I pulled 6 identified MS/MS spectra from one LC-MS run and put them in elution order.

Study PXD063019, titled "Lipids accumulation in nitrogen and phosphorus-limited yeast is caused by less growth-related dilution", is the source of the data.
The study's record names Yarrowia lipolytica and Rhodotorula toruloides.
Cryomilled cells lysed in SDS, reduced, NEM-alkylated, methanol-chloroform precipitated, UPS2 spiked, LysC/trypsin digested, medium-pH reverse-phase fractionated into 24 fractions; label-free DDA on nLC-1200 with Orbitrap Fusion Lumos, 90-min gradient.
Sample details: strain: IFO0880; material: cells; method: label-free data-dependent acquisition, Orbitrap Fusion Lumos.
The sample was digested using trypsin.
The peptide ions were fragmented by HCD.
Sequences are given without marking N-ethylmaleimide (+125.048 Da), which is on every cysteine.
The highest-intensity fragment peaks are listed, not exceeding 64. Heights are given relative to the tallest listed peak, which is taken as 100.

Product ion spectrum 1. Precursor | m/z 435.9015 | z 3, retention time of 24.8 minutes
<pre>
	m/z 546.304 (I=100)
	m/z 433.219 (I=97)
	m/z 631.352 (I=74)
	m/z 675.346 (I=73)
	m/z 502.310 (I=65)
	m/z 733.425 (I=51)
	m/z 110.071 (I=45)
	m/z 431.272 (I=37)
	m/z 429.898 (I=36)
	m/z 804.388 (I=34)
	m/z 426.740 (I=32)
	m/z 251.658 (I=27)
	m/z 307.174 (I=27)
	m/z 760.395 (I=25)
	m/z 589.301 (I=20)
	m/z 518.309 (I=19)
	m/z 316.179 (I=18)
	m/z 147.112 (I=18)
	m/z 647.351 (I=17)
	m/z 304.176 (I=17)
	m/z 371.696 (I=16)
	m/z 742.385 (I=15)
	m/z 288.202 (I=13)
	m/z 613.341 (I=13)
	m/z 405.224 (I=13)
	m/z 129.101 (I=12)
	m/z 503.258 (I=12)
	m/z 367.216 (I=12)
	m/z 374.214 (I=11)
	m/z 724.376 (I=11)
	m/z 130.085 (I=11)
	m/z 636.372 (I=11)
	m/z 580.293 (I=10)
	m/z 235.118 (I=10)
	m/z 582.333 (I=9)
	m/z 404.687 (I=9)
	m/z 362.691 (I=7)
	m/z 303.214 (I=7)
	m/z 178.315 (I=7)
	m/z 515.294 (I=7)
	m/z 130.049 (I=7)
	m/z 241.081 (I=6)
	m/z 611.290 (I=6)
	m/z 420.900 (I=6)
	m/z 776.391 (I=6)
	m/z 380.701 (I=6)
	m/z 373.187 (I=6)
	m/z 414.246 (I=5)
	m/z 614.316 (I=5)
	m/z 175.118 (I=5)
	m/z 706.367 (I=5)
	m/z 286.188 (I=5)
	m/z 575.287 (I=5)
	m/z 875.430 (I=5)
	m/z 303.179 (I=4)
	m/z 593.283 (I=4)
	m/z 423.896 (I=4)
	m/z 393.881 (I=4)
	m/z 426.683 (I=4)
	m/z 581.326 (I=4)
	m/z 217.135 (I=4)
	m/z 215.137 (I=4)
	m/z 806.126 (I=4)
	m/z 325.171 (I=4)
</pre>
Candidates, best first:
- RFELEEAQRK, probability 99%
Labelled peaks: 129.101 -> y1-H2O; 130.085 -> y1-NH3; 147.112 -> y1; 251.658 -> y4++; 286.188 -> y2-NH3; 303.214 -> y2; 304.176 -> b2; 307.174 -> y5-H2O++; 316.179 -> y5++; 371.696 -> y6-H2O++; 380.701 -> y6++; 405.224 -> a3; 414.246 -> y3-NH3; 429.898 -> prec-H2O+++; 431.272 -> y3; 433.219 -> b3; 502.310 -> y4; 518.309 -> a4; 546.304 -> b4; 580.293 -> b9++; 613.341 -> y5-H2O; 631.352 -> y5; 647.351 -> a5; 675.346 -> b5; 742.385 -> y6-H2O; 760.395 -> y6; 776.391 -> a6; 804.388 -> b6; 875.430 -> b7
Likely co-fragmented peptide: HPFQTLK (2+, m/z 435.74): 235.118 -> b2; 611.290 -> b5; 636.372 -> y5; 724.376 -> b6; 733.425 -> y6

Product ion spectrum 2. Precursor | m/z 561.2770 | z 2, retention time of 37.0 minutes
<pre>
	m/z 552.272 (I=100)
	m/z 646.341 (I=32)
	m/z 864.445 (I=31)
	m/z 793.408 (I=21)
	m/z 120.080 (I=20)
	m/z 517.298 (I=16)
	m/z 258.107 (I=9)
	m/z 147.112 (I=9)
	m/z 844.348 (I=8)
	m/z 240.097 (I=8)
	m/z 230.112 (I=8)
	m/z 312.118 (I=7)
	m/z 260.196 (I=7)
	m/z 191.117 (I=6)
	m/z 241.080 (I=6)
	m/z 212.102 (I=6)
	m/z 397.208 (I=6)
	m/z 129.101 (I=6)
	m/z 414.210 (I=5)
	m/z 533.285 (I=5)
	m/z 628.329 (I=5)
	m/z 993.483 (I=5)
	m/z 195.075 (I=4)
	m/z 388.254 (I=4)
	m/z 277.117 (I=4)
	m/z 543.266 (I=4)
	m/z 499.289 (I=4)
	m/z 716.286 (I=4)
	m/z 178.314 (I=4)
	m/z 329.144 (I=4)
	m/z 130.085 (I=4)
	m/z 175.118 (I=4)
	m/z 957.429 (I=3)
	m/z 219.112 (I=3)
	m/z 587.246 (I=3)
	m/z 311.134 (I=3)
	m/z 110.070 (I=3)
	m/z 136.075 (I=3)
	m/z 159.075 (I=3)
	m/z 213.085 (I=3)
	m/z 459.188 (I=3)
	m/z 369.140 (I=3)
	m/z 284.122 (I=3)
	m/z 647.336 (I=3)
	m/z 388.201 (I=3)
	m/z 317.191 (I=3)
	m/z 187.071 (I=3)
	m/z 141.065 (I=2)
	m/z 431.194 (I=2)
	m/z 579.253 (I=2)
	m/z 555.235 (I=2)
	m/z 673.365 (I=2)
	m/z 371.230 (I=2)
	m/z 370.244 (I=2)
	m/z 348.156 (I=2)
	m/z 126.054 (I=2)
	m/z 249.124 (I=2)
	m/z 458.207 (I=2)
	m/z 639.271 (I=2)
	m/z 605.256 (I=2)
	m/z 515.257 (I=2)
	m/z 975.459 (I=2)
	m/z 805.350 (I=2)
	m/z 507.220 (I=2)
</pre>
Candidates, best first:
- QEAFEEQLK, probability 99%
Labelled peaks: 120.080 -> F immonium; 129.101 -> y1-H2O; 130.085 -> y1-NH3; 147.112 -> y1; 191.117 -> int AF-CO; 219.112 -> int AF; 230.112 -> a2; 240.097 -> b2-H2O; 241.080 -> b2-NH3; 249.124 -> int FE-CO; 258.107 -> b2; 260.196 -> y2; 277.117 -> int FE; 311.134 -> b3-H2O; 312.118 -> b3-NH3; 329.144 -> b3; 348.156 -> int EAF; 370.244 -> y3-H2O; 371.230 -> y3-NH3; 388.201 -> y6-H2O++; 388.254 -> y3; 397.208 -> y6++; 458.207 -> b4-H2O; 459.188 -> b4-NH3; 499.289 -> y4-H2O; 517.298 -> y4; 552.272 -> prec-H2O++; 587.246 -> b5-H2O; 605.256 -> b5; 628.329 -> y5-H2O; 646.341 -> y5; 716.286 -> b6-H2O; 793.408 -> y6; 844.348 -> b7-H2O; 864.445 -> y7; 957.429 -> b8-H2O; 993.483 -> y8

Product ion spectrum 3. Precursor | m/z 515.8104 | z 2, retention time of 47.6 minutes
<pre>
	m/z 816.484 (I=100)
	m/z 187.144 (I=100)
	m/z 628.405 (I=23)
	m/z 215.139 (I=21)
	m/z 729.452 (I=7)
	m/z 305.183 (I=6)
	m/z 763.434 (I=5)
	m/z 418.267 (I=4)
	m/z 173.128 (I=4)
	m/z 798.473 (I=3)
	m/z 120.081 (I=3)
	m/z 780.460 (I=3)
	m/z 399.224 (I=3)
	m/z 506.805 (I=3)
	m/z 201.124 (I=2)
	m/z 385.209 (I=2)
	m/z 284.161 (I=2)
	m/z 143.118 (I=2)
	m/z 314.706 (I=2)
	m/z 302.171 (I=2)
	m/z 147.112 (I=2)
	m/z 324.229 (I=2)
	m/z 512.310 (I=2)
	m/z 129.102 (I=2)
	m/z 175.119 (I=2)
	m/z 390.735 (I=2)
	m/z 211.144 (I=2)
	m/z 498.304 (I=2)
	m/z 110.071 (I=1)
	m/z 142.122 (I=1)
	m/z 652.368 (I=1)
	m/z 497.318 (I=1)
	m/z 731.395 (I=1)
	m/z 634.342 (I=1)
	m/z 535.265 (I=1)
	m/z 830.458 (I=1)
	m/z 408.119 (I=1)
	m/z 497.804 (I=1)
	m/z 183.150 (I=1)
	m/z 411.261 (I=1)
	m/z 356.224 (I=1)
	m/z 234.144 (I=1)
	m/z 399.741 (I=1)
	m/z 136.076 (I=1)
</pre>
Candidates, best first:
- TISTPIISAK, probability 99%
Labelled peaks: 129.102 -> y1-H2O; 147.112 -> y1; 183.150 -> int PI-CO; 187.144 -> a2; 201.124 -> y2-NH3; 211.144 -> int PI; 215.139 -> b2; 284.161 -> b3-H2O; 302.171 -> b3; 305.183 -> y3; 314.706 -> y6++; 324.229 -> int PII; 356.224 -> y7-H2O++; 385.209 -> b4-H2O; 399.224 -> int ISTP; 399.741 -> y8-H2O++; 411.261 -> int PIIS; 418.267 -> y4; 506.805 -> prec-H2O++; 628.405 -> y6; 729.452 -> y7; 798.473 -> y8-H2O; 816.484 -> y8

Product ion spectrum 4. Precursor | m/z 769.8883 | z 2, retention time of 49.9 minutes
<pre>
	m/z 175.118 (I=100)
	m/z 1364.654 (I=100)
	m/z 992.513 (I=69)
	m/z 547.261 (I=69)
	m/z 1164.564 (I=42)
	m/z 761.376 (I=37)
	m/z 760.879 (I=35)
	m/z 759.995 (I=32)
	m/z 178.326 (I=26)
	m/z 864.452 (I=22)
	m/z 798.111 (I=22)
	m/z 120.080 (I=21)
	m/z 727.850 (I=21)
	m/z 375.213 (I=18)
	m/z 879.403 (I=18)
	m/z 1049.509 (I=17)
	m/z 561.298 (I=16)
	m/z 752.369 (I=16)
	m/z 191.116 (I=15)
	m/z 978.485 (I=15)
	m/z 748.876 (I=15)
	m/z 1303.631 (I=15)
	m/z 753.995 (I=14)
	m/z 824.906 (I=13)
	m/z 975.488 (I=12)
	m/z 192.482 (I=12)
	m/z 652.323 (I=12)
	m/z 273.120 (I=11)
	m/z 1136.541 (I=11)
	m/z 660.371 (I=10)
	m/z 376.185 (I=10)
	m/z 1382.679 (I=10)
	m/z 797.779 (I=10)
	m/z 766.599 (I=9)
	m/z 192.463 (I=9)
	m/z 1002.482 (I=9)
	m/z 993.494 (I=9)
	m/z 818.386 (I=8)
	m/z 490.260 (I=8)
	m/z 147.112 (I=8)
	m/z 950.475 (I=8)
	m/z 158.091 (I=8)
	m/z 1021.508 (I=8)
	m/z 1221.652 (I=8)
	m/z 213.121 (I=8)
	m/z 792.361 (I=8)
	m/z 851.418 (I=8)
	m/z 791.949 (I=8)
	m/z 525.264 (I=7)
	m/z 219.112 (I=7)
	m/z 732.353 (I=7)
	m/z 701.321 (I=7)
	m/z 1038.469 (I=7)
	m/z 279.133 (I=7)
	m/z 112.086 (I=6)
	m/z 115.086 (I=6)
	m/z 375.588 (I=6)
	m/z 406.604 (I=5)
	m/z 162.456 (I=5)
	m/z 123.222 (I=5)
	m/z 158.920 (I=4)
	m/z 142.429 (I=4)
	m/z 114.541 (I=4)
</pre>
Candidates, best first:
- AFRGDQGFVASLDR, probability 99%
Labelled peaks: 112.086 -> R-NH3 immonium; 120.080 -> F immonium; 158.091 -> y1-NH3; 175.118 -> y1; 191.116 -> a2; 219.112 -> b2; 273.120 -> y2-NH3; 375.213 -> b3; 490.260 -> y4; 525.264 -> b10++; 547.261 -> b5; 561.298 -> y5; 652.323 -> y12-NH3++; 660.371 -> y6; 732.353 -> b7; 760.879 -> prec-H2O++; 761.376 -> prec-NH3++; 851.418 -> a8; 864.452 -> y8; 879.403 -> b8; 975.488 -> y9-NH3; 978.485 -> b9; 992.513 -> y9; 1049.509 -> b10; 1136.541 -> b11; 1164.564 -> y11; 1303.631 -> y12-NH3; 1364.654 -> b13

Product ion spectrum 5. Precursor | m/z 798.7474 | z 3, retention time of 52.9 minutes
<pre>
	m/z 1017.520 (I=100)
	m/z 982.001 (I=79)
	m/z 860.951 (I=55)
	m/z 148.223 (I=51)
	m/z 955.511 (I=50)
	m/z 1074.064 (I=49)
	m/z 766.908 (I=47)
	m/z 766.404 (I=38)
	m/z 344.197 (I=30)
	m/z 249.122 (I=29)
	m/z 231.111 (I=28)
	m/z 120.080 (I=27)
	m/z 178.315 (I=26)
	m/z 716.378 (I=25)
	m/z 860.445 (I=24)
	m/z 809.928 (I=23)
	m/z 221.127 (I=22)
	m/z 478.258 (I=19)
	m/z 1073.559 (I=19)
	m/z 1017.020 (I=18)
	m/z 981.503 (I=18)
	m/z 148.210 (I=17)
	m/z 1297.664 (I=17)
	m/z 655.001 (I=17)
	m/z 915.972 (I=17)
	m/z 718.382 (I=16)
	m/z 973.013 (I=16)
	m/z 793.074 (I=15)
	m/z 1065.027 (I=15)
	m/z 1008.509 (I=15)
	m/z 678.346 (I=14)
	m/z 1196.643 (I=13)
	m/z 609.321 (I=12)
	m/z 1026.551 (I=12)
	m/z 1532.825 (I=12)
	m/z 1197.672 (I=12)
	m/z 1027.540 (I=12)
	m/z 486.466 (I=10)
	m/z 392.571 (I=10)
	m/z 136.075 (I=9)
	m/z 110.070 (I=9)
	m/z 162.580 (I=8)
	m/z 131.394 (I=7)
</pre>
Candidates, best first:
- FTLANQTSPHTGLAPLHYAAQR, probability 90%
Labelled peaks: 110.070 -> H immonium; 120.080 -> F immonium; 136.075 -> Y immonium; 221.127 -> a2; 231.111 -> b2-H2O; 249.122 -> b2; 344.197 -> b3-H2O; 478.258 -> y8++; 678.346 -> y19+++; 766.404 -> y14++; 766.908 -> y14++ 13C; 793.074 -> prec-NH3+++; 809.928 -> y15++; 860.445 -> y16++; 915.972 -> y17-NH3++; 955.511 -> y8; 981.503 -> y18++; 1008.509 -> y19-NH3++; 1017.020 -> y19++; 1026.551 -> y9; 1065.027 -> y20-NH3++; 1073.559 -> y20++; 1196.643 -> y11

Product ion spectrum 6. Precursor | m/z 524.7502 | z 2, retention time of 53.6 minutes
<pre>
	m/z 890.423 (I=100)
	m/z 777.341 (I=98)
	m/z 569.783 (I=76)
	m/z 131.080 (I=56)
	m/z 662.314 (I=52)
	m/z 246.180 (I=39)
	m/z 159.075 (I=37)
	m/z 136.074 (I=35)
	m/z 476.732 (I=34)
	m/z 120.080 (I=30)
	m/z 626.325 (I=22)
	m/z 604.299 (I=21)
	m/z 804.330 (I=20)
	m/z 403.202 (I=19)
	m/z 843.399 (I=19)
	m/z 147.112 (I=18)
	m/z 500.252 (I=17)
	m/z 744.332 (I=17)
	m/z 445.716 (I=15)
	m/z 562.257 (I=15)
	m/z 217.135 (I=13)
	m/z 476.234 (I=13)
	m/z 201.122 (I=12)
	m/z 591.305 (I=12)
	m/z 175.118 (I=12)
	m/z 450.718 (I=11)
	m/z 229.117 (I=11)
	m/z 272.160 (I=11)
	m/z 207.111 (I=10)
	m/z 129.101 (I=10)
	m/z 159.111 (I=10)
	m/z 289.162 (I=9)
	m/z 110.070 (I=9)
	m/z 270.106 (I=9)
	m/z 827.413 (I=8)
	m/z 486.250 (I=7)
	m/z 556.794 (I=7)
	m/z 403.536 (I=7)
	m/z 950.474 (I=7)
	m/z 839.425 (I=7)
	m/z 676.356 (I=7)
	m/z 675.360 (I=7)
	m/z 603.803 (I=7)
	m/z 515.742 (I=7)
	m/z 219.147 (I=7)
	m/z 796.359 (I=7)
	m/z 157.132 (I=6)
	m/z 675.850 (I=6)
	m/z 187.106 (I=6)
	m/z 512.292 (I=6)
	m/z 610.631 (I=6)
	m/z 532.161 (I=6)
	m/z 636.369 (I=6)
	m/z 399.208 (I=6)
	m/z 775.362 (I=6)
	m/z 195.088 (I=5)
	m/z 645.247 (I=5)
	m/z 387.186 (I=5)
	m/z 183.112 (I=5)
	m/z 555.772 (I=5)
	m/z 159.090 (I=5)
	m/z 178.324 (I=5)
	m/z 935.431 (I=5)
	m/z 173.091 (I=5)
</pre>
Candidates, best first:
- SALDWDDVK, probability 99%
Labelled peaks: 129.101 -> y1-H2O; 131.080 -> a2; 147.112 -> y1; 159.075 -> b2; 159.090 -> W immonium; 201.122 -> int LD-CO; 229.117 -> int LD; 246.180 -> y2; 272.160 -> b3; 387.186 -> b4; 445.716 -> y7++; 476.234 -> y4; 515.742 -> prec-H2O++; 662.314 -> y5; 777.341 -> y6; 890.423 -> y7